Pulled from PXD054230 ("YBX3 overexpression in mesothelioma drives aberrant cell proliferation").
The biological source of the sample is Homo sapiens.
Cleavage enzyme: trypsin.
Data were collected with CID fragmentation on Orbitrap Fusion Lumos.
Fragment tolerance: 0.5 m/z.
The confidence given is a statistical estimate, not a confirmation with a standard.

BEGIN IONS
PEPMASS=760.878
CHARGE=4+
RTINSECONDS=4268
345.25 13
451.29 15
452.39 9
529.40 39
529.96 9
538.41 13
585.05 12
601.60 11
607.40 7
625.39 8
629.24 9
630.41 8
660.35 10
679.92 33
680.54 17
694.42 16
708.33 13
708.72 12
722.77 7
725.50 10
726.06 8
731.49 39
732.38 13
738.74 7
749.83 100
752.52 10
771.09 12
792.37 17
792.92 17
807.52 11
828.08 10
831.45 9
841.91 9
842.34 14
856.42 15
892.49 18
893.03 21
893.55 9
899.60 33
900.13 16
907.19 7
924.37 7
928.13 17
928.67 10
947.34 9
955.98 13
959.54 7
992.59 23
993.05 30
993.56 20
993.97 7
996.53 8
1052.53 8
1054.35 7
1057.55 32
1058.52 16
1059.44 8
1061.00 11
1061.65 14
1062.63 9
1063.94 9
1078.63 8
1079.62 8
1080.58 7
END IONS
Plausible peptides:
1) [+304.2071]-TLPN[+0.9840]GRDALDGPAAEAEPEHSFDGLR | probable
PTMs: a TMTpro tag on the N-terminus and deamidation on N4
Theoretical neutral mass: 3039.4858 Da
Bond coverage: 14 of 25
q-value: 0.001
Protein match: Plectin (PLEC, Q15149)
Organism: Homo sapiens
Measured neutral mass: 3039.483 Da
Stretches of unproven order: T1-N4, G5-A8, P12-A13, P18-E19, F22-D23, G24-R26
Marked peaks:
ion	m/z
y3	345.25
y9^2	529.40
y5	607.40
b10^2	679.92
y6	694.42
b11^2	708.72
b4	731.49
b4 M+1	732.38
b13^2	792.37
b14^2	828.08
y7	831.45
y16^2	842.34
b15^2	892.49
y17^2	899.60
b16^2	928.13
y18^2	955.98
b17^2	992.59
y9	1057.55
y9 M+1	1058.52